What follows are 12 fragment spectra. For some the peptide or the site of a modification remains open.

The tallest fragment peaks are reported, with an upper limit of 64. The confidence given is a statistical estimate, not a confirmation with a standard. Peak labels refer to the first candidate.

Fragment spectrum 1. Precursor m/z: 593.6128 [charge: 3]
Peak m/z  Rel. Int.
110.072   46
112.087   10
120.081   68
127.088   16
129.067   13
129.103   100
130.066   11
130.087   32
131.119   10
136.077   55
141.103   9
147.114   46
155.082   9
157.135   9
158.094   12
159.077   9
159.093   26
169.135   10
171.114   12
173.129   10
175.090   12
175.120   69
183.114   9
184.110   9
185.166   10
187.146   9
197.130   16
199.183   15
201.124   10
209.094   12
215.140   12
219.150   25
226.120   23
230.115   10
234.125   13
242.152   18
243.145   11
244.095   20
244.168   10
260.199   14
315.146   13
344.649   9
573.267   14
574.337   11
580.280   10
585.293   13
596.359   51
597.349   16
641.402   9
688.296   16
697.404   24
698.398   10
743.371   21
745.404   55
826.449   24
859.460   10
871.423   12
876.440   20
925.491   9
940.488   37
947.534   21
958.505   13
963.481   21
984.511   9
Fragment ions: 129.103: y1-H2O; 130.087: y1-NH3; 147.114: y1; 159.093: imm. W; 226.120: b2-NH3; 243.145: b2; 260.199: y2; 344.649: b6(2+); 573.267: b5; 574.337: y4; 688.296: b6; 745.404: y6; 876.440: y7; 963.481: y8
ID: NKSNEDQSMGNWQIK
Conf.: very strong, 99%
Also possible: none
Modifications: none
Bond coverage: 9 of 14
Order taken from the database: N1-K2, S3-E5, G10-N11, W12-Q13

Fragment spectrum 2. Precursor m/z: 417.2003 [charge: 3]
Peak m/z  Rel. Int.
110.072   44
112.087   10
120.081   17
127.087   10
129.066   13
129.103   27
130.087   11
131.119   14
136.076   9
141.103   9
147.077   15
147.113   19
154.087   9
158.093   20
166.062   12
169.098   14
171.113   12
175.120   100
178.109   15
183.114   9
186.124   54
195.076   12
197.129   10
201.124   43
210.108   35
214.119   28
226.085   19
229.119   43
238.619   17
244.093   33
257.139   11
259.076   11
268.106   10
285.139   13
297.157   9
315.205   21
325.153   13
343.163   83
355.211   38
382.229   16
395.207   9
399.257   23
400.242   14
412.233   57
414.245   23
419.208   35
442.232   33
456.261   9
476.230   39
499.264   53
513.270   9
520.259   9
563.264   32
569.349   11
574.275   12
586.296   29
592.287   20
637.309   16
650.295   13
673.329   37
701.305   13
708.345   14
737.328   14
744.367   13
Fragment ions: 112.087: imm. R-NH3; 158.093: y1-NH3; 175.120: y1; 178.109: y3-CH4SO(2+); 201.124: a2; 210.108: y3(2+); 229.119: b2; 238.619: y4(2+); 325.153: b3-H2O; 343.163: b3; 355.211: y3-CH4SO; 412.233: y4-CH4SO; 419.208: y3; 442.232: b4; 476.230: y4; 499.264: y5-CH4SO; 513.270: b5; 563.264: y5; 586.296: y6-CH4SO; 650.295: y6; 673.329: y7-CH4SO; 737.328: y7; 744.367: y8-CH4SO
ID: VENVASSSGPM(ox)R
Conf.: very strong, 99%
Also possible: none
Modifications: oxidation on M11
Bond coverage: 9 of 11
Order taken from the database: V1-E2, P10-M11

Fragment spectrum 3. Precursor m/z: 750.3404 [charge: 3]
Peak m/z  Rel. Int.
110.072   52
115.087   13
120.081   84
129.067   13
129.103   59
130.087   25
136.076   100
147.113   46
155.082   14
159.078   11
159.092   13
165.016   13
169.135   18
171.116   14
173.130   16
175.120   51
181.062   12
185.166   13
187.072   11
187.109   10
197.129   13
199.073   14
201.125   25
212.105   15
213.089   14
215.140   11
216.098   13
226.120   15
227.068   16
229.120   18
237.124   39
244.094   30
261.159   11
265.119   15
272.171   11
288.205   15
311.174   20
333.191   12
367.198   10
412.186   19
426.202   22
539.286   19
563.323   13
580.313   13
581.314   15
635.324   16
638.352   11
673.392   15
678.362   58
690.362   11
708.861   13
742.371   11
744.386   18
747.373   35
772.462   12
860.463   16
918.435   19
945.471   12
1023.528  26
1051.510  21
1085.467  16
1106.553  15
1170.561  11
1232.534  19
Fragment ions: 120.081: imm. F; 136.076: imm. Y; 175.120: y1; 216.098: a2; 227.068: b2-NH3; 244.094: b2; 333.191: y3; 635.324: y11(2+); 690.362: y6; 708.861: y12(2+); 747.373: y7; 860.463: y8; 1023.528: y9; 1170.561: y10
ID: ENGGTENMFVM(ox)YLGNKDASR
Conf.: very strong, 99%
Also possible: none
Modifications: oxidation on M11
Bond coverage: 10 of 19
Order taken from the database: E1-N2, G3-M8, N15-D17, A18-S19

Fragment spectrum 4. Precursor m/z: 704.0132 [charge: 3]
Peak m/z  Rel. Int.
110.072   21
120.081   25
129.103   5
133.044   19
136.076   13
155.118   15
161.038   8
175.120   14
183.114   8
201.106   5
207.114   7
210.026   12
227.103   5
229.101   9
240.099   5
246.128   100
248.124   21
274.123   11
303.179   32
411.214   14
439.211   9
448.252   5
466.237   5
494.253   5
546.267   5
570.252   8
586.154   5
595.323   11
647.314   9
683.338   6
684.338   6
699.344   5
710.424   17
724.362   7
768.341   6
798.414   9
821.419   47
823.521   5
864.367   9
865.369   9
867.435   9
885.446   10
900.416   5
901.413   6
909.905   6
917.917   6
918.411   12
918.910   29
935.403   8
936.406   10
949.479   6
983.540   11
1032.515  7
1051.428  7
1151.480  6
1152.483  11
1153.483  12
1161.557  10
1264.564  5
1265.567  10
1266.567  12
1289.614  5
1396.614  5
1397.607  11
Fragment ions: 120.081: imm. F; 175.120: y1; 240.099: b2-H2O; 411.214: y7(2+); 448.252: y4; 466.237: y8-H2O(2+); 595.323: y5; 699.344: b6; 724.362: y6; 798.414: b7; 821.419: y7; 867.435: b8-H2O; 885.446: b8; 949.479: y8; 1032.515: b9; 1161.557: b10; 1289.614: b11
ID: EQARDVVSFEQPEFSVSR
Conf.: very strong, 99%
Also possible: none
Modifications: none
Bond coverage: 10 of 17
Order taken from the database: E1-V6, S15-S17

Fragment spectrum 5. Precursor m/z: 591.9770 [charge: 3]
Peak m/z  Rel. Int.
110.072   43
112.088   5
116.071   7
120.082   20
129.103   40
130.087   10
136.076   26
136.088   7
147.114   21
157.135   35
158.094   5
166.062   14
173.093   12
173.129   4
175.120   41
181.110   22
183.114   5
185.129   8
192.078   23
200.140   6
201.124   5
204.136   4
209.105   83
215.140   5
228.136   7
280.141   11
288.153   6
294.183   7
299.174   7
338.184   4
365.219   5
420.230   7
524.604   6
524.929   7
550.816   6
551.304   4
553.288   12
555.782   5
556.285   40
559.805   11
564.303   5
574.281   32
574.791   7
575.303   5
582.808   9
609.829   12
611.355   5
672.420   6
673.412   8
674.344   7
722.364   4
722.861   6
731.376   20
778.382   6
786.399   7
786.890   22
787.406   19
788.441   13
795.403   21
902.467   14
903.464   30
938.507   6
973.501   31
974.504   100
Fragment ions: 112.088: imm. R-NH3; 157.135: a2; 158.094: y1-NH3; 175.120: y1; 185.129: b2; 288.153: y4(2+); 553.288: y9(2+); 609.829: y10(2+); 674.344: y11(2+); 722.364: y12-H2O(2+); 722.861: y12-NH3(2+); 731.376: y12(2+); 786.399: y13-H2O(2+); 786.890: y13-NH3(2+); 795.403: y13(2+); 938.507: b9-H2O
ID: AIQNEISSLKDERDR
Conf.: very strong, 99%
Also possible: none
Modifications: none
Bond coverage: 7 of 14
Order taken from the database: A1-I2, S7-D11, E12-D14

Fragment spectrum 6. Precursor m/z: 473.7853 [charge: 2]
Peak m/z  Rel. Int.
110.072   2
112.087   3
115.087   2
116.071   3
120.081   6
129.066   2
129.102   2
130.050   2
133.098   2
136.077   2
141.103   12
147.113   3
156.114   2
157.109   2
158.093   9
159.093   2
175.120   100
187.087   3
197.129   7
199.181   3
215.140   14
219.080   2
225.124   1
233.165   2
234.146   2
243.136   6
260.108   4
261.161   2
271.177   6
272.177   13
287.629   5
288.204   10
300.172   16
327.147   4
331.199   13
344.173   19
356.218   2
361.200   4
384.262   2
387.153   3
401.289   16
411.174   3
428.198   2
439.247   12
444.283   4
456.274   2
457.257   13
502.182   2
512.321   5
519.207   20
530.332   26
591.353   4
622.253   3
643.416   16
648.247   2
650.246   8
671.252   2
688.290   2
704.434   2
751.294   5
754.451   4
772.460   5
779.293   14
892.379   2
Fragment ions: 120.081: imm. F; 129.102: y1-H2O; 147.113: y1; 215.140: a2; 225.124: b2-H2O; 234.146: y2; 243.136: b2; 331.199: y3; 356.218: b3; 444.283: y4; 591.353: y5; 704.434: y6
ID: EIIFLPSK
Conf.: strong, 90%
Also possible: none
Modifications: none
Bond coverage: 6 of 7
Order taken from the database: E1-I2

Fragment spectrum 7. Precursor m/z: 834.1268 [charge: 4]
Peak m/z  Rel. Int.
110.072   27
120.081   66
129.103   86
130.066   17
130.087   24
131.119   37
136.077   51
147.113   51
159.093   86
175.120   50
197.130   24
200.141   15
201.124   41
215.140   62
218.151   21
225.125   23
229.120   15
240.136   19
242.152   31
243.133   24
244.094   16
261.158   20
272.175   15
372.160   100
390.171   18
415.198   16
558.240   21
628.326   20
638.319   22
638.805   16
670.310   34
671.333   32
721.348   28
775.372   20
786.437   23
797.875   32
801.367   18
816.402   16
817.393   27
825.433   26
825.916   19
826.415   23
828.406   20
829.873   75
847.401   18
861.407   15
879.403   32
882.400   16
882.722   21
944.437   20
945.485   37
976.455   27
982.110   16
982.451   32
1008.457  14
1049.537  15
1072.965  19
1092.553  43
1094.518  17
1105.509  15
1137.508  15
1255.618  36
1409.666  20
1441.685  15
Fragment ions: 120.081: imm. F; 129.103: y1-H2O; 130.087: y1-NH3; 147.113: y1; 159.093: imm. W; 200.141: y2-H2O; 201.124: y2-NH3; 215.140: a2; 218.151: y2; 225.125: b2-H2O; 229.120: int(EV); 243.133: b2; 244.094: int(NE); 372.160: b3-H2O; 390.171: b3; 558.240: b4-H2O; 670.310: y11(2+); 671.333: b5-H2O; 797.875: y14-CH4SO(2+); 801.367: y13(2+); 829.873: y14(2+); 847.401: y15-CH4SO(2+); 879.403: y15(2+); 882.400: y22(3+); 982.110: y24(3+); 982.451: y24(3+) isotope; 1008.457: y17(2+); 1072.965: y18(2+)
ID: ELM(ox)WLNEKEEEEVGFDWSDRNTNM(ox)TAK
Conf.: strong, 90%
Also possible: none
Modifications: oxidation on M3 and oxidation on M24
Bond coverage: 11 of 26
Order taken from the database: E1-L2, W4-L5, N6-E9, F15-D16, W17-T25

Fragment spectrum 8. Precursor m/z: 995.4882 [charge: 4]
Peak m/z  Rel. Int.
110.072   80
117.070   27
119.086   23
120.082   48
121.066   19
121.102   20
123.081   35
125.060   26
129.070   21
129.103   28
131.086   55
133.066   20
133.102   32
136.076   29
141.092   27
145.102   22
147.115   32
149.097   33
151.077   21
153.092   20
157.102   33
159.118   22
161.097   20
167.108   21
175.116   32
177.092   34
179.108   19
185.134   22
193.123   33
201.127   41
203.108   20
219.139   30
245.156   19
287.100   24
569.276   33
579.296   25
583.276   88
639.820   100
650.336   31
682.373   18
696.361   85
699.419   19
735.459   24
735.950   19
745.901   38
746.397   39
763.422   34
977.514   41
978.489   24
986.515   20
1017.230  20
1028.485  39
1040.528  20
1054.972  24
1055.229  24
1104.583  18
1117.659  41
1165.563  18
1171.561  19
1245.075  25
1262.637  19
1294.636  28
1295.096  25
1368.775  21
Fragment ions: 110.072: imm. H; 120.082: imm. F; 136.076: imm. Y; 175.116: y1; 201.127: a2; 579.296: y5; 583.276: b10(2+); 639.820: b11(2+); 650.336: y6; 696.361: b12(2+); 699.419: y7-CH4SO; 745.901: b13(2+); 746.397: y7-NH3; 763.422: y7; 1028.485: b9; 1104.583: y11; 1165.563: b10; 1171.561: y22(2+); 1245.075: y23(2+); 1294.636: y24(2+)
ID: DIGWRPDSTHLLVFSTESAFHYEADGANVLAGIM(ox)SR
Conf.: strong, 90%
Also possible: none
Modifications: oxidation on M34
Bond coverage: 11 of 35
Order taken from the database: D1-T9, S15-D25, G26-V29, G32-S35

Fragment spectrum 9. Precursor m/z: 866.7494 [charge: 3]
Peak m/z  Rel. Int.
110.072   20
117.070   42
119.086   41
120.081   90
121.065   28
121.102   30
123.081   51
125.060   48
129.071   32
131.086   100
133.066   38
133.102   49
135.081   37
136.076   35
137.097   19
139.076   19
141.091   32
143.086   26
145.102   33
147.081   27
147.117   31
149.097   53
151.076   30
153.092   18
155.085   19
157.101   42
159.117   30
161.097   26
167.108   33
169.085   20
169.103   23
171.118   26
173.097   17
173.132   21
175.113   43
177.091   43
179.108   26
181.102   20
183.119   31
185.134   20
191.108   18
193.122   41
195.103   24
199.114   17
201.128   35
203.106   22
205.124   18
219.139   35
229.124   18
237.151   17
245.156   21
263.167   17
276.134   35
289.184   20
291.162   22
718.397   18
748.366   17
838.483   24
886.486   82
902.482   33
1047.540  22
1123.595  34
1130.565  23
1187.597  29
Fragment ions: 120.081: imm. F; 276.134: b2; 718.397: y6; 886.486: y8; 1123.595: y11-CH4SO; 1130.565: y10; 1187.597: y11
ID: FQLQEVMMEFQGPM(ox)PAGMLIER
Conf.: weak, 60%
Also possible: none

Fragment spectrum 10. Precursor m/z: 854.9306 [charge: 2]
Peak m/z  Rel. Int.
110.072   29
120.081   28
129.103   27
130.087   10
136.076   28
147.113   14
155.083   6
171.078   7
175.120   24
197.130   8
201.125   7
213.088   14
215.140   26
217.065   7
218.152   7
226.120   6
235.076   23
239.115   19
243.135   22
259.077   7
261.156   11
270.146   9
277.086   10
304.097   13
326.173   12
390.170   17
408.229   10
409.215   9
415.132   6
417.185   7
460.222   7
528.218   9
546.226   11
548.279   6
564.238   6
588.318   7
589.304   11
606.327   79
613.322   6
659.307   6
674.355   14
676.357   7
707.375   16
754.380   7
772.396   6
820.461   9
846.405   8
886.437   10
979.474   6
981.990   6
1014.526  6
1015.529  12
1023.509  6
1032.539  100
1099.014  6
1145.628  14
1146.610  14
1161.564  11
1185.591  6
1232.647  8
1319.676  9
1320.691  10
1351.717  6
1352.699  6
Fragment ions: 120.081: imm. F; 129.103: y1-H2O; 130.087: y1-NH3; 147.113: y1; 201.125: int(SL); 213.088: int(PD); 215.140: a2; 217.065: int(M(ox)S-H2O); 235.076: int(M(ox)S); 243.135: b2; 259.077: int(EM(ox)-H2O); 261.156: y2; 277.086: int(EM(ox)); 326.173: b3-CH4SO; 390.170: b3; 408.229: y3; 460.222: int(PTFN); 546.226: b5-H2O; 564.238: b5; 588.318: y5-H2O; 589.304: y5-NH3; 606.327: y5; 613.322: b6-CH4SO; 659.307: b6-H2O; 707.375: y6; 820.461: y7; 1014.526: y9-H2O; 1032.539: y9; 1145.628: y10; 1232.647: y11; 1319.676: y12
ID: LEM(ox)SSLPDLTPTFNK
Conf.: very strong, 99%
Also possible: none
Modifications: oxidation on M3
Bond coverage: 11 of 14
Order taken from the database: L1-E2, P7-D8, P11-T12

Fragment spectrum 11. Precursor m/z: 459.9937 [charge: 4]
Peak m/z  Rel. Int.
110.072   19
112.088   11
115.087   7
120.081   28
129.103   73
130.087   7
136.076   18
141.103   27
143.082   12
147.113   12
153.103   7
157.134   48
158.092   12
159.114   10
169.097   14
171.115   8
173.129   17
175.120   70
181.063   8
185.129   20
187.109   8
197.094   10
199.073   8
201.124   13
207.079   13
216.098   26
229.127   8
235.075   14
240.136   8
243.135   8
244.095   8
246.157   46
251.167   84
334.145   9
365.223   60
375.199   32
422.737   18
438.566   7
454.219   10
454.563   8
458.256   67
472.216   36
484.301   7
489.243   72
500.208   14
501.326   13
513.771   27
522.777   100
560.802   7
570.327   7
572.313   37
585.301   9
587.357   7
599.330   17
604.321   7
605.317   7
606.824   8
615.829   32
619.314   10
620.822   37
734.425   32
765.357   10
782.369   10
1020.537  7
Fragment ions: 112.088: imm. R-NH3; 136.076: imm. Y; 158.092: y1-NH3; 175.120: y1; 199.073: b2-NH3; 216.098: b2; 246.157: y2; 375.199: y3; 472.216: y4-NH3; 489.243: y4; 585.301: y5-NH3
ID: SQKEYEKLAASLNEAR
Conf.: strong, 90%
Also possible: none
Modifications: none
Bond coverage: 5 of 15
Order taken from the database: S1-Q2, K3-L12

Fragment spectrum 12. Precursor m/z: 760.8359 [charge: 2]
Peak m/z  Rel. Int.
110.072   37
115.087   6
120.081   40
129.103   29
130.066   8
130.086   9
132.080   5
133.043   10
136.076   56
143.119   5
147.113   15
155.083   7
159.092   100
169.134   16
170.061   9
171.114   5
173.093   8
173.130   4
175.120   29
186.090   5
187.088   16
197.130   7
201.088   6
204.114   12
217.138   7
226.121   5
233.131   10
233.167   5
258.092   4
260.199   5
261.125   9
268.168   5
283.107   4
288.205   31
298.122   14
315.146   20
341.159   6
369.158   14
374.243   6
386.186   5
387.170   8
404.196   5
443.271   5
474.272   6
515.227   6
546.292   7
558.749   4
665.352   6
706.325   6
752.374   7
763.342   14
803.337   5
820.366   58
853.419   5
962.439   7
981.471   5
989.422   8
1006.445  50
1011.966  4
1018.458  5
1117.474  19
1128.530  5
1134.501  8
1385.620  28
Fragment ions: 129.103: y1-H2O; 130.086: y1-NH3; 133.043: imm. C(cam); 147.113: y1; 159.092: imm. W; 173.093: a2; 201.088: b2; 260.199: y2; 315.146: int(WQ); 369.158: b3-H2O; 374.243: y3; 386.186: int(AWQ); 387.170: b3; 515.227: b4; 546.292: y5; 558.749: y10-H2O(2+); 706.325: y6; 763.342: y7; 803.337: y8-NH3; 820.366: y8; 989.422: y9-NH3; 1006.445: y9; 1117.474: y10-NH3; 1134.501: y10
ID: EAWQWGGC(cam)GDNLK
Conf.: very strong, 99%
Also possible: none
Modifications: carbamidomethylation on C8
Bond coverage: 10 of 12
Order taken from the database: E1-A2, G9-D10

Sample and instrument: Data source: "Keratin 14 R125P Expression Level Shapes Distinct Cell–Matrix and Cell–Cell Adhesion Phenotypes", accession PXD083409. The sample originates from Homo sapiens. The proteins were cleaved with trypsin. Measured on Q Exactive HF.